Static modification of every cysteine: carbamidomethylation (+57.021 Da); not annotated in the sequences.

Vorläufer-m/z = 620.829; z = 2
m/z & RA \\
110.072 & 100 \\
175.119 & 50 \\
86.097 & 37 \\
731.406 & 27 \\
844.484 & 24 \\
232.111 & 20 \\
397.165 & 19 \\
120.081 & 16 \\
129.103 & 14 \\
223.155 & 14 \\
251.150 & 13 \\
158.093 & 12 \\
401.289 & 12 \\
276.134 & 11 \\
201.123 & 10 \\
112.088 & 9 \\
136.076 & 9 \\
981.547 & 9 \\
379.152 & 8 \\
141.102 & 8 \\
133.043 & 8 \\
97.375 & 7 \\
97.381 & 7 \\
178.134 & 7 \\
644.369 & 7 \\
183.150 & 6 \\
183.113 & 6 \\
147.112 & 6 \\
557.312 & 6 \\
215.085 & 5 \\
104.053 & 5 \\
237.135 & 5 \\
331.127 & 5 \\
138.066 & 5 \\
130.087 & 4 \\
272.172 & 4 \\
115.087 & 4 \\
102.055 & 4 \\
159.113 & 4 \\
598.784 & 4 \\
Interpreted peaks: 86.10 [immonium L/I] | 110.07 [immonium H] | 112.09 [immonium R-NH3] | 133.04 [a1+] | 158.09 [y1-NH3+] | 175.12 [y1+] | 183.11 [int(LS-H2O)] | 201.12 [int(LS)] | 223.16 [int(HL-CO)] | 232.11 [a2+] | 237.14 [int(VH)] | 251.15 [int(HL)] | 331.13 [int(SAGD)] | 379.15 [b3-H2O+] | 397.17 [b3+] | 401.29 [y3+] | 644.37 [y6+] | 731.41 [y7+] | 844.48 [y8+] | 981.55 [y9+]
Interpretation: CVHLSAGDLLR
Match confidence: near certain, 99%
Chemical formula: C52H89N17O16S | Calculated monoisotopic mass: 1239.6394 Da | Bonds covered: 6 of 10 | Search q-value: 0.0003 | Neutral mass: 1239.643 Da | Cleavage: one end was not made by the enzyme | Order not shown by the fragments: C1-V2, A6-D8

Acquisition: The specimen is from Chlamydomonas reinhardtii. For digestion, trypsin was used. Precursors were fragmented using HCD; instrument: Q Exactive HF.